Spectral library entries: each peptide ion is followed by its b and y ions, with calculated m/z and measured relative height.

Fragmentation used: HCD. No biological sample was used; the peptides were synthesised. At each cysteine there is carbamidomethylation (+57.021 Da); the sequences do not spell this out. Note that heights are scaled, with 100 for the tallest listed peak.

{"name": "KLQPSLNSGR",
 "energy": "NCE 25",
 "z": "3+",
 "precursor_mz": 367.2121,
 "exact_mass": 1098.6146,
 "ions": [[433.215, 100, "y4"], [319.172, 44, "y3"], [370.245, 38, "b3"], [554.330, 38, "b5"], [546.299, 32, "y5"], [365.696, 18, "y7++"], [667.414, 13, "b6"], [232.140, 11, "y2"], [633.331, 11, "y6"], [175.119, 9, "y1"], [277.668, 9, "b5++"], [467.298, 6, "b4"], [242.186, 4, "b2"], [217.111, 3, "y4++"], [160.090, 2, "y3++"], [273.653, 2, "y5++"], [781.457, 2, "b7"]]}

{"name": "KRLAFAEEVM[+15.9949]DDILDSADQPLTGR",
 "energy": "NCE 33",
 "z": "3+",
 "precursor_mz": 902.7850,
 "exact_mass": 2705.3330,
 "ions": [[543.325, 100, "y5"], [1059.506, 87, "y10"], [945.515, 81, "b8"], [671.383, 79, "y6"], [711.340, 63, "b12++"], [944.480, 63, "y9"], [1172.591, 51, "y11"], [786.410, 42, "y7"], [857.448, 28, "y8"], [175.119, 27, "y1"], [816.473, 26, "b7"], [1044.584, 26, "b9"], [333.188, 24, "y3"], [232.140, 23, "y2"], [473.261, 17, "b8++"], [687.430, 14, "b6"], [653.827, 13, "b11++"], [469.325, 12, "b4"], [616.393, 12, "b5"], [767.882, 11, "b13++"], [446.272, 9, "y4"], [522.795, 8, "b9++"], [1285.675, 8, "y12"], [285.203, 6, "b2"], [596.313, 5, "b10++"], [1421.673, 5, "b12"], [272.166, 4, "y5++"], [398.287, 4, "b3"]]}

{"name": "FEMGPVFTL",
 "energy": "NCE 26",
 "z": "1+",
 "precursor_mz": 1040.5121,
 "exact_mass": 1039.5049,
 "ions": [[661.301, 100, "b6"], [808.370, 76, "b7"], [576.339, 71, "y5"], [764.401, 53, "y7"], [633.361, 37, "y6"], [380.218, 27, "y3"], [909.417, 25, "b8"], [465.180, 17, "b4"]]}